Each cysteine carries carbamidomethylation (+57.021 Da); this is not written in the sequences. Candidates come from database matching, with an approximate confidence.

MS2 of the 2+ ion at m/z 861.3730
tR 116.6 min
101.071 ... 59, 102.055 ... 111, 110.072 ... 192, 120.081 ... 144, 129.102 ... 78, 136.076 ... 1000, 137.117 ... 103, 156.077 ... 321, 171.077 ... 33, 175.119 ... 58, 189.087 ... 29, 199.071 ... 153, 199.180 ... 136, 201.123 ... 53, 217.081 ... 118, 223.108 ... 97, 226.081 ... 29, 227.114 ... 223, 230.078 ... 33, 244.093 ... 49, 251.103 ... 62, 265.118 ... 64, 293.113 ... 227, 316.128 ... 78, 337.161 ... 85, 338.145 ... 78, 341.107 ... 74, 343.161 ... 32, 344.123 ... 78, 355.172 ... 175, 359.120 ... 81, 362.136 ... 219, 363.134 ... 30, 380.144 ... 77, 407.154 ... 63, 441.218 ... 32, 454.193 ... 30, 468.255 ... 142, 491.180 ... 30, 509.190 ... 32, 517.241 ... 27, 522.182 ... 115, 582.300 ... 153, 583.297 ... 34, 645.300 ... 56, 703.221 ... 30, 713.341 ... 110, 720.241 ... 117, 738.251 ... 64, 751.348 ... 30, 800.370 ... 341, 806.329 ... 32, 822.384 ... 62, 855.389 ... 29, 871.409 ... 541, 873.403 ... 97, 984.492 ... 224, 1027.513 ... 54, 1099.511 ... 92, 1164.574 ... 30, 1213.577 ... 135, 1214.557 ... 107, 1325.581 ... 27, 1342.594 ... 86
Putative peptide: ESYENDIASMNLQAH (99%)
Modifications: none
Share of listed intensity explained: 80%
Measured neutral mass: 1720.731 Da
Peak annotations:
101.071  immonium Q
102.055  a1
110.072  immonium H
136.076  immonium Y
156.077  y1
189.087  a2
199.071  b2-H2O
217.081  b2
223.108  internal SY-CO
226.081  internal EN-H2O
227.114  y2
230.078  internal ND
244.093  internal EN
251.103  internal SY
265.118  internal YE-CO
293.113  internal YE
337.161  y3-H2O
338.145  y3-NH3
341.107  internal END-H2O
343.161  internal NDI
355.172  y3
359.120  internal END
362.136  b3-H2O
380.144  b3
407.154  internal YEN
468.255  y4
491.180  b4-H2O
509.190  b4
522.182  internal YEND
582.300  y5
713.341  y6
720.241  b6-H2O
738.251  b6
800.370  y7
871.409  y8
984.492  y9
1099.511  y10
1213.577  y11
1325.581  y12-NH3
1342.594  y12

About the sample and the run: Source species: Homo sapiens. Recorded for this sample: material: formalin-fixed paraffin-embedded tumor tissue; clinical group: diffuse large B-cell lymphoma; mixed: patient tumor and super-SILAC cell line standard; extract: tryptic peptides, strong anion exchange fractionation. Fragmentation by HCD.